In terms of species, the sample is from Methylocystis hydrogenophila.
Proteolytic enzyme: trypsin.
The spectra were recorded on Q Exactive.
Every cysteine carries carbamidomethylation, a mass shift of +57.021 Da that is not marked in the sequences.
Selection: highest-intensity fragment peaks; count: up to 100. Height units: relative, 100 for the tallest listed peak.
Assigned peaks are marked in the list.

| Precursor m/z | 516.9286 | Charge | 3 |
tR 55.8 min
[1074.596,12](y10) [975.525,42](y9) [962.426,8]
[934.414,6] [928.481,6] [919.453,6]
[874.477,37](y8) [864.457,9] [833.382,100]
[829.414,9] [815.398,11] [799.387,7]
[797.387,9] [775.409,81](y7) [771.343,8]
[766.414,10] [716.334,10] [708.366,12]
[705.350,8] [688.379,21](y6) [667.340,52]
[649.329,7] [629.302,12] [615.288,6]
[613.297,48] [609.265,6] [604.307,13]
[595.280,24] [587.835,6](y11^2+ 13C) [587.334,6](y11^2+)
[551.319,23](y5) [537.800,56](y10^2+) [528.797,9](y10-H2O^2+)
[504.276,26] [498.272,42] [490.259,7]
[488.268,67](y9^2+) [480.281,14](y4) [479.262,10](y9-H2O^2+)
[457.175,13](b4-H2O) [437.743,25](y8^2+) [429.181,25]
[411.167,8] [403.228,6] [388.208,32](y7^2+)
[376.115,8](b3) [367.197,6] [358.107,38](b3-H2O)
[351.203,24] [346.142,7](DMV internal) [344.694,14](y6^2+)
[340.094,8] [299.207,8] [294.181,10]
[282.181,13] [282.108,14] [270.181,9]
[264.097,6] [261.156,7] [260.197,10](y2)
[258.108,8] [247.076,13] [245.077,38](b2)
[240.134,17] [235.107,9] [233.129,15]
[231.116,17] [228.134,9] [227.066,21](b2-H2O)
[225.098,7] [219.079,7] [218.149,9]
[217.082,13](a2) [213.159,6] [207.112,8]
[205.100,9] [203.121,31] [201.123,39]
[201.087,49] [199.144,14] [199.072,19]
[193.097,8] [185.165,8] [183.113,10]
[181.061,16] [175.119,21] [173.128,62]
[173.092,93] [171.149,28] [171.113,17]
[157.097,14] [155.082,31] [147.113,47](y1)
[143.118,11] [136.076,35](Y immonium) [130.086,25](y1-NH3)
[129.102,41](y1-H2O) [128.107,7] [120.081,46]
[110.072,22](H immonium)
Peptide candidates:
1. EDMVVTVSHAGYIK - 99%
PTMs: none; Theoretical neutral mass: 1547.7654 Da; Precursor mass error: -0.9 ppm; Share of listed intensity explained: 38%; Neutral mass: 1547.764 Da; Order not fixed by the main ion series: E1-D2, G11-Y12
Likely also present: AEGYDFGFK, 2+, precursor 517.23. Ions: b2 201.087, b3 258.108, y2 294.181, y3 351.203, y4 498.272, y5 613.297, y7 833.382, y8 962.426